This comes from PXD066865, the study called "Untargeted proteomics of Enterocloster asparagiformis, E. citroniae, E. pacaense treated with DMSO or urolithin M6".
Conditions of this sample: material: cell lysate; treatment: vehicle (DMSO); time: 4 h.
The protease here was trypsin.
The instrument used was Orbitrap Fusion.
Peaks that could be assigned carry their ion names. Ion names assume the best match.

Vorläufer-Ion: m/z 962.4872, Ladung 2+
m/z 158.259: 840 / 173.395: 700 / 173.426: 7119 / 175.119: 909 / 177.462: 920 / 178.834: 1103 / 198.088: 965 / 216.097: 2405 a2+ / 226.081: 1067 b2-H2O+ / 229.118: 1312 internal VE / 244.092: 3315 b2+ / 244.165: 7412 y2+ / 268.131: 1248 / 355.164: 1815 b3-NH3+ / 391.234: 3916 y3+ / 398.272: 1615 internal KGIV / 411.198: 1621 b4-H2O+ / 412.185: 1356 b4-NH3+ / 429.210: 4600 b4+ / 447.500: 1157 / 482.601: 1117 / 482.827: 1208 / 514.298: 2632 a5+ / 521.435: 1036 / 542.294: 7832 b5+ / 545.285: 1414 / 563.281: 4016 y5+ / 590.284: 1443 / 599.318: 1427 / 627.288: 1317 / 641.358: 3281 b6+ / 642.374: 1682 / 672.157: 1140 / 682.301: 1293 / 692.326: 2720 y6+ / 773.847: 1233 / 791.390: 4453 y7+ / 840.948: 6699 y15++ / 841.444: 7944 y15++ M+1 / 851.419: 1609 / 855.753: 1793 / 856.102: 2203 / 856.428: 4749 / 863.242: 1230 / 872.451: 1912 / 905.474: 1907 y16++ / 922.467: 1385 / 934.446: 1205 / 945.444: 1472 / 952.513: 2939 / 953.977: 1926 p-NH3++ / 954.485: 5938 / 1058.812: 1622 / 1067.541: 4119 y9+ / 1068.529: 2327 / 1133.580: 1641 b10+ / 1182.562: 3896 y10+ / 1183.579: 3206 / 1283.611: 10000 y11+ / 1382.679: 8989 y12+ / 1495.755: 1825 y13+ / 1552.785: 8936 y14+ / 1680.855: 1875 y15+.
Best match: NEKGIVTDYIVEGDFPK
Certainty: confident
Modifications: none | Molecular formula: C87H134N20O29 | Calculated mass: 1922.9626 Da | Precursor error: -1.4 ppm | Matched intensity: 65% | Bond coverage: 13 of 16